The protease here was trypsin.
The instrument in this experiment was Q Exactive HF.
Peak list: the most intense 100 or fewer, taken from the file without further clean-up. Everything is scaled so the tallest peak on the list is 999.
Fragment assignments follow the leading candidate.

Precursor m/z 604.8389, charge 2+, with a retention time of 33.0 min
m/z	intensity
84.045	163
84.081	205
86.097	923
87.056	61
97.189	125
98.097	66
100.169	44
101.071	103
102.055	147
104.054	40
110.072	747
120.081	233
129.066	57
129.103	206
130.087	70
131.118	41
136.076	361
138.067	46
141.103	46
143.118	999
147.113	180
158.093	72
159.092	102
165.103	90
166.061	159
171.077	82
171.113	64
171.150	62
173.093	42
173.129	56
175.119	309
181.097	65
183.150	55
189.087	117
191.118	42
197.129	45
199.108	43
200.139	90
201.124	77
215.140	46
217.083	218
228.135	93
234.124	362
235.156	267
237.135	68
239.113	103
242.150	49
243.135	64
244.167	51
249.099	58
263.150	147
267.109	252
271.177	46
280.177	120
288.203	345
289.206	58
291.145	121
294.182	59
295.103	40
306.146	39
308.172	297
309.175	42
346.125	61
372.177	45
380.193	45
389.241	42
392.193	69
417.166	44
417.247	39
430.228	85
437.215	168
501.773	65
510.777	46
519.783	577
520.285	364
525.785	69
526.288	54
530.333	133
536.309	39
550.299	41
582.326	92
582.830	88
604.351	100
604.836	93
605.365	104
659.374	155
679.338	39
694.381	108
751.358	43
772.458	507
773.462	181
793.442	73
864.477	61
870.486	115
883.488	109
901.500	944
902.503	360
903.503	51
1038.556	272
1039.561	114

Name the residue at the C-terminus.
R, that is, arginine.

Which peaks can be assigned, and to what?
- 175.119: y1 +R
- 288.203: y2 +L
- 417.247: y3 +E
- 530.333: y4 +I
- 659.374: y5 +E
- 772.458: y6 +L
- 901.500: y7 +E
- 1038.556: y8 +H
- 519.783: y8++
- 171.113: b1 +[Carbamidomethyl]-L
- 308.172: b2 +H
- 437.215: b3 +E
- 550.299: b4 +L
- 679.338: b5 +E
- 158.093: y1-NH3
- 271.177: y2-NH3
- 883.488: y7-H2O
- 510.777: y8-H2O++
- 143.118: a1
- 280.177: a2
- 604.836: prec++
- 215.140: internal EL-CO
- 239.113: internal HE-CO
- 243.135: internal EL
- 249.099: internal HE-H2O
- 267.109: internal HE
- 372.177: internal ELE
- 380.193: internal HEL
- 84.045: immonium E-H2O
- 86.097: immonium L/I
- 102.055: immonium E
- 110.072: immonium H
- 289.206: y2 isotope
- 309.175: b2 isotope
- 520.285: y8++ isotope
- 773.462: y6 isotope
- 902.503: y7 isotope
- 903.503: y7 2nd isotope
- 1039.561: y8 isotope

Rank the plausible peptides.
[Carbamidomethyl]-LHELEIELR (85%)